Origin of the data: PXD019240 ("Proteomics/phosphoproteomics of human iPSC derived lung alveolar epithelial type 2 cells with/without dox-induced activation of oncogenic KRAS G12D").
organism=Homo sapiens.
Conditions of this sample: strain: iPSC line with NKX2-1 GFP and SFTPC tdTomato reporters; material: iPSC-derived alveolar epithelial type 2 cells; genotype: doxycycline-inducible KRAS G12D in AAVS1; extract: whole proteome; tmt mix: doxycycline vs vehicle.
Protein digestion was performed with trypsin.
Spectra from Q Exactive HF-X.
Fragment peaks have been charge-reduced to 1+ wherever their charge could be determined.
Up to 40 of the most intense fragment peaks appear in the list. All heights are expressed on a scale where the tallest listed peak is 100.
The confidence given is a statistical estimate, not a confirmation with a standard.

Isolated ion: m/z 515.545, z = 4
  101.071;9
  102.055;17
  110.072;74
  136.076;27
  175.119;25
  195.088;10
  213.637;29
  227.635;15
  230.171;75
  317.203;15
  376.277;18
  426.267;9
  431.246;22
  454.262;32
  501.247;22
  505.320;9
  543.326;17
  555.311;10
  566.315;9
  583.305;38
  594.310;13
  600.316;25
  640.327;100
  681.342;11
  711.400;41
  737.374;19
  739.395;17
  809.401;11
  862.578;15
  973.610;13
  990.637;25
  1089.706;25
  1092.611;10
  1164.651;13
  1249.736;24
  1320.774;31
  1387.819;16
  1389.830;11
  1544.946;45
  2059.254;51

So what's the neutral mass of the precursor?
Result 2058.151 Da; calc: (m/z − 1.00728) × 4.

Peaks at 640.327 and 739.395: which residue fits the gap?
Spacing 99.068 -> valine (V), residue mass 99.068.

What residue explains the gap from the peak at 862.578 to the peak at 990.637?
The gap is 128.059, which matches glutamine (Q), residue mass 128.059.

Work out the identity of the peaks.
376.277 y1 +K[+229.1629]
505.320 y2 +E
862.578 y3 +K[+229.1629]
990.637 y4 +Q
1089.706 y5 +V
1249.736 y6 +C[+57.0215]
1320.774 y7 +A
317.203 b1 +[+229.1629]-S
454.262 b2 +H
227.635 b2²⁺
583.305 b3 +E
640.327 b4 +G
739.395 b5 +V
973.610 y4-NH3
426.267 a2
555.311 a3
711.400 a5
101.071 immonium Q
102.055 immonium E
110.072 immonium H
230.171 tag ion

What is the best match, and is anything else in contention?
{"[+229.1629]-SHEGVAC[+57.0215]VQK[+229.1629]EK[+229.1629]": "99%"}

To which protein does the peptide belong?
E3 SUMO-protein ligase ZNF451 (ZNF451, Q9Y4E5), residues 455 to 466.

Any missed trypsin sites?
Count: 1. Location: after K10.